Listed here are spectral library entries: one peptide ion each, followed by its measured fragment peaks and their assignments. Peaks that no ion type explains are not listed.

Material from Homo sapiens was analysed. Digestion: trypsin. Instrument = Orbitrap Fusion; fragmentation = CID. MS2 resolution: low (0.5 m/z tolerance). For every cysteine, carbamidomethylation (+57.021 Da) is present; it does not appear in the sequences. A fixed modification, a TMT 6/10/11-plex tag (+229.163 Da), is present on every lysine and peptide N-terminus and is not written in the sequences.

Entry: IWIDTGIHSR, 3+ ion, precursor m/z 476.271
335.70,100 "y6++"
470.35,59 "p-H2O+++"
757.28,44 "b4"
399.26,28 "y3"
569.30,19 "y5"
758.36,14 "b4 13C"
245.14,14 "y2-NH3"
642.35,12 "b3"
529.32,12 "b2"
285.41,10 "y5++"
512.28,9 "y4"
200.33,9 "y3++"
670.25,9 "y6"
262.24,8 "y2"
542.79,8 "y9++"
915.40,7 "b6"
393.18,6 "y7++"
785.24,5 "y7"
570.34,4 "y5 13C"
530.33,4 "b2 13C"
400.35,3 "y3 13C"
671.21,3 "y6 13C"
Reliability: 99%